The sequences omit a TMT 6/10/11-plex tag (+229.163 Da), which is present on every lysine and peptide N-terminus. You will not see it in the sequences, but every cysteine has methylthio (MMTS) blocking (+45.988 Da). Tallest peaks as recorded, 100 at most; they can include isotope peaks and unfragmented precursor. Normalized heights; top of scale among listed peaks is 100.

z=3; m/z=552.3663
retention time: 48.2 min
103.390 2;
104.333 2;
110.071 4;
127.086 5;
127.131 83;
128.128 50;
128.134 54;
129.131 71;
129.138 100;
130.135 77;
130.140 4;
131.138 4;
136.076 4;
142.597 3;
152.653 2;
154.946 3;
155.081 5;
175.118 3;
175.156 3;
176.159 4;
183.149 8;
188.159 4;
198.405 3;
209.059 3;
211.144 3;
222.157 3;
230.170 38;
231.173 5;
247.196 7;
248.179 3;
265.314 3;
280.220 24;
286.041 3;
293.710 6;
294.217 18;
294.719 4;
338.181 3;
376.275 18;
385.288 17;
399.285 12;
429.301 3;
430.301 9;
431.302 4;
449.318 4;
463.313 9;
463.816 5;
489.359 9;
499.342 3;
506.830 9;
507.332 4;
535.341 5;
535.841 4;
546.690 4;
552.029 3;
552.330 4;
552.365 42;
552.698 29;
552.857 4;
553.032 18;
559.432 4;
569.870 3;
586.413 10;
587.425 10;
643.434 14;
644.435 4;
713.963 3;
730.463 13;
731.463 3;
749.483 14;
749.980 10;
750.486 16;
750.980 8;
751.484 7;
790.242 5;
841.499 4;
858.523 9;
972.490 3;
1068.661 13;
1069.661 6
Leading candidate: KPIQSGPLK (confidence 0.99)
Mods: only the fixed ones
Formula: C68[13C]12H138N15[15N]3O18
Cleavages seen: 7 of 8
Source protein: MICOS complex subunit MIC60 (IMMT, G1SYR9)
Protein positions: 102-110
Species: Oryctolagus cuniculus
Observed mass: 1654.077 Da
Identified fragments: 129.138 (reporter ion); 127.131 (reporter ion); 130.135 (reporter ion); 129.131 (reporter ion); 128.134 (reporter ion); 128.128 (reporter ion); 552.365 (precursor+++); 230.170 (whole tag); 552.698 (precursor+++ isotope); 294.217 (b1++); 376.275 (y1); 553.032 (precursor+++ 2nd isotope); 643.434 (y4); 730.463 (y5); 1068.661 (y8); 399.285 (b3++); 587.425 (b1); 586.413 (y3); 463.313 (b4++); 489.359 (y2); 506.830 (b5++); 858.523 (y6); 183.149 (internal PI-CO); 1069.661 (y8 isotope); 293.710 (y3++); 231.173 (whole tag isotope); 127.086 (internal GP-CO); 155.081 (internal GP); 535.341 (b6++); 463.816 (b4++ isotope); 294.719 (b1++ isotope); 546.690 (precursor-NH3+++); 535.841 (b6++ isotope); 130.140 (reporter ion); 131.138 (reporter ion); 507.332 (b5++ isotope); 841.499 (y6-NH3); 559.432 (a1); 644.435 (y4 isotope); 731.463 (y5 isotope); 211.144 (internal PI)

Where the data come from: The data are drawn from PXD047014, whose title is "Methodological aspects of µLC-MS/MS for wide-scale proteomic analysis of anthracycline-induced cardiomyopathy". Sample origin: Oryctolagus cuniculus. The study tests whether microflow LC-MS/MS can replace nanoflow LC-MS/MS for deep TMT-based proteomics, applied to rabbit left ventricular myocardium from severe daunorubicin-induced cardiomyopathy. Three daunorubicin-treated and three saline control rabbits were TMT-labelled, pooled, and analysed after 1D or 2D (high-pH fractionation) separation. The sample: strain: New Zealand White; material: left ventricular myocardium; tmt channels: daunorubicin-treated and saline control, 3 animals each. Protease for the digest: trypsin. Instrument used: Q Exactive. Fragmentation used: HCD.